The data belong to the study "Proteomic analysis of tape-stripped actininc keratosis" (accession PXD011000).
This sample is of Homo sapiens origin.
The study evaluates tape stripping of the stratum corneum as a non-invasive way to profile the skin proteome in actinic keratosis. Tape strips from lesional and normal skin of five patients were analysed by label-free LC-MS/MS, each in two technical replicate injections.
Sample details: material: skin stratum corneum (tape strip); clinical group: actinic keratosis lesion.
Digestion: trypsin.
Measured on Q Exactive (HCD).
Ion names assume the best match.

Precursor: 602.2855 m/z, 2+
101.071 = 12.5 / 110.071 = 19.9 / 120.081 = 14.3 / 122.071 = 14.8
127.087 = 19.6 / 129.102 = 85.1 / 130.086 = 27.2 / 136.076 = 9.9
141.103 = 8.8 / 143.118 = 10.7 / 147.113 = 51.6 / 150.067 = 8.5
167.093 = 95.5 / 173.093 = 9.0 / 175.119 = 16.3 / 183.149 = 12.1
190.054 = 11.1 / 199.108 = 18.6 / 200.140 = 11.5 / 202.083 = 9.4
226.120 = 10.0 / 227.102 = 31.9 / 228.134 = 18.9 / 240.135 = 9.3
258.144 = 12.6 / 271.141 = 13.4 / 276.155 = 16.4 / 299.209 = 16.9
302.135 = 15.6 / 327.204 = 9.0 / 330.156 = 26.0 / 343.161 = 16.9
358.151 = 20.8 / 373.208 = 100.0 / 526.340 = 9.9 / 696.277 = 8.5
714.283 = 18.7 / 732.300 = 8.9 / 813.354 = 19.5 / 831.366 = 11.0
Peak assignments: 147.113 y1+; 276.155 y2+; 373.208 y3+; 358.151 b2+; 732.300 b6+; 831.366 b7+; 129.102 y1-H2O+; 130.086 y1-NH3+; 258.144 y2-H2O+; 714.283 b6-H2O+; 813.354 b7-H2O+; 167.093 a1+; 330.156 a2+; 199.108 int(PE-CO); 227.102 int(PE); 110.071 immonium H; 136.076 immonium Y
Match: [+57.0215]-HYEGSTVPEK
How sure: possible, 45%
Could also be: H[+57.0215]YEGSTVPEK, unlikely, 25%
These differ only in where the modification sits.